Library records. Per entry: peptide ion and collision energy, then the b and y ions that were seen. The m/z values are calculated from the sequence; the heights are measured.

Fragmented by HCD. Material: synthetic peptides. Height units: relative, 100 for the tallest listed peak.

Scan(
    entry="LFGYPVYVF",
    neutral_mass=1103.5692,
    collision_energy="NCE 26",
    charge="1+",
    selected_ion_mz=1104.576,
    peak_list={261.160: (9, "b(2)"), 318.181: (13, "b(3)"), 428.218: (8, "y(3)"), 481.245: (19, "b(4)"), 624.339: (100, "y(5)"), 677.366: (37, "b(6)"), 787.403: (9, "y(6)"), 840.429: (35, "b(7)"), 939.497: (42, "b(8)")}
)

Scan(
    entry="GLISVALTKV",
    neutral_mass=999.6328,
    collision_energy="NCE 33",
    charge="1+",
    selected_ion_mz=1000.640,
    peak_list={171.113: (24, "b(2)"), 246.181: (53, "y(2)"), 284.197: (62, "b(3)"), 347.229: (55, "y(3)"), 371.229: (100, "b(4)"), 460.313: (53, "y(4)"), 470.297: (29, "b(5)"), 531.350: (72, "y(5)"), 541.334: (93, "b(6)"), 630.419: (21, "y(6)"), 654.419: (21, "b(7)"), 717.451: (29, "y(7)"), 755.466: (16, "b(8)"), 830.535: (7, "y(8)"), 883.561: (5, "b(9)")}
)

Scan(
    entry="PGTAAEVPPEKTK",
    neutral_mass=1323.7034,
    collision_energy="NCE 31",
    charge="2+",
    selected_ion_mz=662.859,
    peak_list={147.113: (7, "y(1)"), 155.081: (8, "b(2)"), 248.160: (7, "y(2)"), 256.129: (13, "b(3)"), 327.166: (13, "b(4)"), 376.255: (5, "y(3)"), 398.203: (9, "b(5)"), 527.246: (20, "b(6)"), 585.822: (2, "y(11)++"), 589.806: (2, "b(12)++"), 602.351: (5, "y(5)"), 626.314: (27, "b(7)"), 699.404: (100, "y(6)"), 798.472: (21, "y(7)"), 927.515: (14, "y(8)"), 998.552: (21, "y(9)"), 1069.589: (9, "y(10)"), 1170.636: (3, "y(11)"), 1227.658: (5, "y(12)")}
)

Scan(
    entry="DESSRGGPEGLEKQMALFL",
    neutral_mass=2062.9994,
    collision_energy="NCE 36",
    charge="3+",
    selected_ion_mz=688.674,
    peak_list={132.102: (49, "y(1)"), 245.077: (17, "b(2)"), 279.170: (100, "y(2)"), 332.109: (2, "b(3)"), 392.254: (2, "y(3)"), 486.704: (3, "b(10)++"), 543.247: (2, "b(11)++"), 575.242: (9, "b(5)"), 607.768: (1, "b(12)++"), 632.263: (3, "b(6)"), 671.815: (4, "b(13)++"), 689.285: (14, "b(7)"), 735.845: (19, "b(14)++"), 801.365: (10, "b(15)++"), 836.883: (18, "b(16)++"), 850.486: (2, "y(7)"), 893.425: (14, "b(17)++"), 910.472: (2, "y(17)++"), 915.380: (18, "b(9)"), 966.960: (2, "b(18)++"), 972.402: (10, "b(10)"), 979.528: (1, "y(8)"), 1085.486: (15, "b(11)"), 1214.528: (19, "b(12)")}
)

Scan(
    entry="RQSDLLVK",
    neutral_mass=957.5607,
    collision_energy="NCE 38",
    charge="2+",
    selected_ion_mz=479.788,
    peak_list={147.113: (41, "y(1)"), 244.117: (2, "b(4)++"), 246.181: (19, "y(2)"), 285.167: (2, "b(2)"), 359.265: (2, "y(3)"), 372.199: (2, "b(3)"), 472.349: (2, "y(4)"), 487.226: (97, "b(4)"), 600.310: (100, "b(5)"), 713.394: (81, "b(6)"), 812.462: (9, "b(7)")}
)

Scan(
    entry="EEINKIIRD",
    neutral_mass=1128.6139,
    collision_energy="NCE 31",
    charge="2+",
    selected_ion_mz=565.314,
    peak_list={259.092: (67, "b(2)"), 290.146: (24, "y(2)"), 322.708: (5, "y(5)++"), 372.177: (7, "b(3)"), 379.730: (24, "y(6)++"), 403.230: (48, "y(3)"), 436.272: (43, "y(7)++"), 486.219: (2, "b(4)"), 498.795: (22, "b(8)++"), 500.793: (22, "y(8)++"), 516.314: (86, "y(4)"), 614.314: (2, "b(5)"), 644.409: (55, "y(5)"), 727.398: (5, "b(6)"), 758.452: (100, "y(6)"), 840.483: (2, "b(7)"), 871.536: (43, "y(7)"), 1000.579: (3, "y(8)")}
)

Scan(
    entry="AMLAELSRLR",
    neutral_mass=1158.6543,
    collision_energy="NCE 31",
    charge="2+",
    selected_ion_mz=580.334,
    peak_list={175.119: (100, "y(1)"), 203.085: (95, "b(2)"), 288.203: (23, "y(2)"), 316.169: (56, "b(3)"), 322.714: (44, "y(5)++"), 387.206: (17, "b(4)"), 422.754: (22, "y(7)++"), 479.296: (78, "y(8)++"), 516.249: (15, "b(5)"), 531.336: (20, "y(4)"), 544.816: (37, "y(9)++"), 644.420: (28, "y(5)"), 773.463: (17, "y(6)"), 844.500: (36, "y(7)"), 872.466: (26, "b(8)"), 957.584: (40, "y(8)"), 985.550: (27, "b(9)")}
)

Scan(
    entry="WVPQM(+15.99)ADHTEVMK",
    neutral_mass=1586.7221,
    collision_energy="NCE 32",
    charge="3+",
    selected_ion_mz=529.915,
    peak_list={147.113: (20, "y(1)"), 278.153: (17, "y(2)"), 286.155: (14, "b(2)"), 377.222: (6, "y(3)"), 506.264: (4, "y(4)"), 539.239: (4, "y(9)++"), 603.268: (8, "y(10)++"), 607.312: (5, "y(5)"), 651.794: (100, "y(11)++"), 701.329: (4, "y(12)++"), 744.371: (8, "y(6)"), 859.398: (6, "y(7)"), 930.435: (11, "y(8)"), 1077.470: (15, "y(9)")}
)

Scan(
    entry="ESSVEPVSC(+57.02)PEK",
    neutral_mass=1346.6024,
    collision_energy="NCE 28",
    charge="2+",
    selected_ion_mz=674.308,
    peak_list={147.113: (2, "y(1)"), 217.082: (3, "b(2)"), 304.114: (6, "b(3)"), 373.208: (11, "y(3)"), 403.182: (4, "b(4)"), 408.700: (10, "y(7)++"), 532.225: (5, "b(5)"), 533.239: (5, "y(4)"), 620.271: (13, "y(5)"), 719.339: (3, "y(6)"), 816.392: (100, "y(7)"), 945.435: (30, "y(8)"), 1044.503: (10, "y(9)"), 1131.535: (7, "y(10)")}
)

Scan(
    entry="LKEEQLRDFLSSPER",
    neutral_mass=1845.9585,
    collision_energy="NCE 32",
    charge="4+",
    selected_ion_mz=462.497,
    peak_list={175.119: (29, "y(1)"), 201.111: (40, "y(3)++"), 242.186: (11, "b(2)"), 244.627: (6, "y(4)++"), 304.162: (20, "y(2)"), 338.186: (3, "b(8)+++"), 371.229: (4, "b(3)"), 401.214: (100, "y(3)"), 488.246: (35, "y(4)"), 506.775: (34, "b(8)++"), 558.290: (2, "b(14)+++"), 575.278: (48, "y(5)"), 580.309: (44, "b(9)++"), 610.325: (2, "y(10)++"), 636.851: (9, "b(10)++"), 680.367: (4, "b(11)++"), 1012.542: (3, "b(8)"), 1159.611: (4, "b(9)")}
)

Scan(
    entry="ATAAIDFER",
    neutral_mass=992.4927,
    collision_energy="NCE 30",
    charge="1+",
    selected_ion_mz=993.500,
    peak_list={175.119: (46, "y(1)"), 244.129: (7, "b(3)"), 304.162: (3, "y(2)"), 315.166: (32, "b(4)"), 428.250: (7, "b(5)"), 451.230: (100, "y(3)"), 543.277: (6, "b(6)"), 566.257: (8, "y(4)"), 821.415: (6, "y(7)")}
)

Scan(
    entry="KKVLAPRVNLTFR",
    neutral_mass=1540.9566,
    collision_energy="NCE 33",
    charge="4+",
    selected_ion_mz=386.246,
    peak_list={129.102: (23, "b(2)++"), 175.119: (24, "y(1)"), 212.121: (1, "y(3)++"), 257.197: (7, "b(2)"), 322.187: (40, "y(2)"), 356.266: (4, "b(3)"), 397.274: (1, "b(7)++"), 423.235: (32, "y(3)"), 453.269: (4, "y(7)++"), 469.350: (2, "b(4)"), 501.796: (100, "y(8)++"), 503.830: (12, "b(9)++"), 536.319: (3, "y(4)"), 537.314: (19, "y(9)++"), 540.387: (1, "b(5)"), 560.372: (1, "b(10)++"), 593.856: (5, "y(10)++"), 643.391: (2, "y(11)++"), 650.362: (2, "y(5)"), 749.430: (3, "y(6)")}
)

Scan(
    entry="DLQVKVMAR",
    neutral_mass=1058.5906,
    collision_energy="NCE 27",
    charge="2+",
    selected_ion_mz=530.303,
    peak_list={175.119: (13, "y(1)"), 229.118: (33, "b(2)"), 302.684: (2, "y(5)++"), 352.218: (3, "y(6)++"), 357.177: (76, "b(3)"), 377.197: (22, "y(3)"), 416.247: (59, "y(7)++"), 456.245: (21, "b(4)"), 472.789: (86, "y(8)++"), 476.265: (57, "y(4)"), 584.340: (2, "b(5)"), 604.360: (100, "y(5)"), 683.409: (8, "b(6)"), 703.428: (88, "y(6)"), 831.487: (33, "y(7)"), 885.486: (3, "b(8)")}
)

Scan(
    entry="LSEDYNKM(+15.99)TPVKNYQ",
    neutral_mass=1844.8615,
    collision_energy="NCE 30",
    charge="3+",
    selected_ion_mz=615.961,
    peak_list={147.076: (52, "y(1)"), 201.123: (66, "b(2)"), 310.140: (28, "y(2)"), 374.703: (27, "y(6)++"), 424.183: (11, "y(3)"), 445.193: (9, "b(4)"), 499.218: (6, "b(8)++"), 552.278: (38, "y(4)"), 562.792: (5, "y(9)++"), 608.256: (5, "b(5)"), 619.814: (11, "y(10)++"), 651.346: (11, "y(5)"), 701.345: (17, "y(11)++"), 748.399: (97, "y(6)"), 758.859: (32, "y(12)++"), 768.872: (16, "b(13)++"), 823.380: (42, "y(13)++"), 849.446: (19, "y(7)"), 850.394: (30, "b(7)"), 866.896: (100, "y(14)++"), 996.482: (13, "y(8)"), 1098.477: (5, "b(9)")}
)